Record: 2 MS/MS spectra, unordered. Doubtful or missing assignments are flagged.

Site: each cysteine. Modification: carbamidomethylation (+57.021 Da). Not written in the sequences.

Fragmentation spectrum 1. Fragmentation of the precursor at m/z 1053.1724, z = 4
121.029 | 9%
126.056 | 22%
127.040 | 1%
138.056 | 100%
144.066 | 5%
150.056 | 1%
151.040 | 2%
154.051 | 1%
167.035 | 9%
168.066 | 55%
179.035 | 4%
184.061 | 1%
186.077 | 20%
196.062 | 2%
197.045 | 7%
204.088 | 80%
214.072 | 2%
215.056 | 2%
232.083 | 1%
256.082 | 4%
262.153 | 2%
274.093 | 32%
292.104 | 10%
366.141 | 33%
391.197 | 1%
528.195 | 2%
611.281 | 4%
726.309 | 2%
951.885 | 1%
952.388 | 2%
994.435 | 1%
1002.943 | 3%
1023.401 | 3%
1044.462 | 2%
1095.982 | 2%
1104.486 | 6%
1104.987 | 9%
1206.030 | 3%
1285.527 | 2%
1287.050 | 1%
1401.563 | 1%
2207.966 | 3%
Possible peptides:
1. LN(HexNAc4Hex5NeuAc2)YTLDYVCHDGYESR | strong
Modifications: an N-glycan of composition HexNAc4Hex5NeuAc2 on N2 | Monoisotopic mass: 4208.6408 Da | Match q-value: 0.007 | Organism: Equus caballus | Order not shown by the fragments: L1-Y3, T4-D6, Y7-V8, C9-H10, G12-E14, S15-R16
Peak assignments: 138.056 [ox HexNAc fragment] | 204.088 [ox HexNAc] | 168.066 [ox HexNAc-2H2O] | 366.141 [ox HexHexNAc] | 274.093 [ox NeuAc-H2O] | 186.077 [ox HexNAc-H2O] | 292.104 [ox NeuAc] | 1104.987 [Y1(2+) 13C] | 1104.486 [Y1(2+)] | 144.066 [ox HexNAc fragment] | 611.281 [y5] | 2207.966 [Y1] | 1002.943 [Y0(2+)] | 1206.030 [Y2(2+)] | 1023.401 [y8] | 528.195 [ox Hex2HexNAc] | 1285.527 [y10] | 262.153 [y2] | 726.309 [y6] | 391.197 [b3] | 1287.050 [Y3(2+)]

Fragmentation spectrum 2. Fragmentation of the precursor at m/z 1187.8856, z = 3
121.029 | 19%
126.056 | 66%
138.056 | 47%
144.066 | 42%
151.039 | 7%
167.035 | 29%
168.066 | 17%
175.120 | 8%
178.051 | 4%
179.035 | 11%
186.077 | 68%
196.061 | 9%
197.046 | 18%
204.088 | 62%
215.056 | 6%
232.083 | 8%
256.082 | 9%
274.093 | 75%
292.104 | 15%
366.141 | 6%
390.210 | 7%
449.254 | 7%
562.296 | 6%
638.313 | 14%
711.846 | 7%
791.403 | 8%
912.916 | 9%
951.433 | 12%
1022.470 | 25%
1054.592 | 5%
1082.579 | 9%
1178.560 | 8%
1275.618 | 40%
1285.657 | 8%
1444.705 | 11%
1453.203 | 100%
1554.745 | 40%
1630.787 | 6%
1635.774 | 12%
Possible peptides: unknown

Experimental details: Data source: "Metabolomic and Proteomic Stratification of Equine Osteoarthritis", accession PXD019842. The sample originates from Equus caballus. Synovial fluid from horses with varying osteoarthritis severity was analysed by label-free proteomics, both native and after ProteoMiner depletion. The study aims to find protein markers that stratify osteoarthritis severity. enzyme=trypsin. Mass spectrometer used: Q Exactive.